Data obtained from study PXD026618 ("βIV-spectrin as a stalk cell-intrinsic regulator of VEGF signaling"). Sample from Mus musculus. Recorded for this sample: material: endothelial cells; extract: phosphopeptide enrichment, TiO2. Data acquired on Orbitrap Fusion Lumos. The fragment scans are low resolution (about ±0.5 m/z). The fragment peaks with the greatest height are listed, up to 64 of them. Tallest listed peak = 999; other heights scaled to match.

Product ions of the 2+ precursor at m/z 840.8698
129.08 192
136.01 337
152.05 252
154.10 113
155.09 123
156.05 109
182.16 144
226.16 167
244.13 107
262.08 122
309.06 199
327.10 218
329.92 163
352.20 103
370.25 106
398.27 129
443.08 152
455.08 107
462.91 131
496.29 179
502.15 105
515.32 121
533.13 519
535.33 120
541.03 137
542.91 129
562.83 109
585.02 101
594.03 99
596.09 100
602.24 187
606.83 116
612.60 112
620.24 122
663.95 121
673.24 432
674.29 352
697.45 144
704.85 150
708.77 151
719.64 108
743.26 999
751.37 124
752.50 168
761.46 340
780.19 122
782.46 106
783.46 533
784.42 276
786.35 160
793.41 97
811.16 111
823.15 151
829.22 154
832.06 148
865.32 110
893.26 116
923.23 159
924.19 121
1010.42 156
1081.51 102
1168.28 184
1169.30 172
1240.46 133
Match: QAGSASASHLAS(+79.97)PSSSR
Conf.: 75%
Could also be: QAGSASASHLASPSS(+79.97)SR (15%); QAGSASASHLASPSSS(+79.97)R (5%)
These differ only in where the modification sits.
Protein match: ORC ubiquitin ligase 1 (Obi1, Q8K2Y0) | Protein positions: 301-317 | Species: Mus musculus
Explained peaks under the best match:
262.08: y2
533.13: y5
502.15: b6
244.13: y2-18
515.32: y5-18
602.24: y6-98
673.24: y7-98
786.35: y8-98
1010.42: y10-98
1081.51: y11-98
585.02: y12-98^2+
182.16: b2-18
327.10: b4-17
398.27: b5-17
832.06: precursor-18^2+